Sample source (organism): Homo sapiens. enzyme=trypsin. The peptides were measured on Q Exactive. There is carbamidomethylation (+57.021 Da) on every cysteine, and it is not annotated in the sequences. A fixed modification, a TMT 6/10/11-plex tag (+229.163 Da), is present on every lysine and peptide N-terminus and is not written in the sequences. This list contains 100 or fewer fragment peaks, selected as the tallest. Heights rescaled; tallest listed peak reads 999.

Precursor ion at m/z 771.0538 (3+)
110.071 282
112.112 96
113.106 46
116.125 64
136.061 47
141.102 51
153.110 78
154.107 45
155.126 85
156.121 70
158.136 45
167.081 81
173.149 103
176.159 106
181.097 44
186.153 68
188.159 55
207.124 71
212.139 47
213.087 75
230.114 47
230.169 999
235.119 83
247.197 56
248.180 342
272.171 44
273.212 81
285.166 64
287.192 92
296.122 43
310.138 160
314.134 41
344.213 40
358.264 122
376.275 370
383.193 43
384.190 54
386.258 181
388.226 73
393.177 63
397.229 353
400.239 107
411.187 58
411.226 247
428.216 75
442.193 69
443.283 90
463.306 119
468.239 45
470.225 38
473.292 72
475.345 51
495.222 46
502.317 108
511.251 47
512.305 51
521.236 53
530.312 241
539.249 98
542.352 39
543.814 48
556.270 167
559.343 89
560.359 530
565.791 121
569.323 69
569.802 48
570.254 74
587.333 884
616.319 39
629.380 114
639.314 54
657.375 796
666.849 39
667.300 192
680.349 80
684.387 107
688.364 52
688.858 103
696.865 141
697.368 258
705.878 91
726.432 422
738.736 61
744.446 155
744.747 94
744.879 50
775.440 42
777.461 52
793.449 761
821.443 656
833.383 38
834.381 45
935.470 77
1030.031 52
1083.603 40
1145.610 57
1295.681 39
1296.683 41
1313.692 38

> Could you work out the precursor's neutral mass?
It comes to 2310.140 Da, via (m/z − 1.00728) × 3.

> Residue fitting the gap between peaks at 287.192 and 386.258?
Peak-to-peak difference 99.066; matches valine (V), residue mass 99.068.

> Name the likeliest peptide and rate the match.
GVGSGPHPPDTQQPS(ph)PSK
Chance of being right: 98%

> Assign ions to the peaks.
- immonium H, 110.07
- tag ion, 230.17
- y(3)-NH3 2+, 272.17
- b(1), 287.19
- int. PDT-H2O, 296.12
- int. PPD, 310.14
- int. PDT, 314.13
- a(2), 358.26
- y(1), 376.28
- b(2), 386.26
- int. PPDT, 411.19
- b(7) 2+, 411.23
- int. PDTQ, 442.19
- b(3), 443.28
- y(2), 463.31
- a(4), 502.32
- b(4)-H2O, 512.31
- b(4), 530.31
- y(3)-H2O, 542.35
- y(3), 560.36
- b(10) 2+, 565.79
- b(5)-H2O, 569.32
- int. PDTQQ, 570.25
- b(5), 587.33
- b(11) 2+, 616.32
- y(4)-H3PO4, 629.38
- int. PPDTQQ, 667.30
- b(12) 2+, 680.35
- b(6), 684.39
- y(11)-H3PO4 2+, 696.87
- y(5)-H3PO4, 726.43
- a(7), 793.45
- b(7), 821.44
- y(8)-H3PO4, 1083.60
- y(10)-H3PO4, 1295.68
- y(10)-H3PO4 13C, 1296.68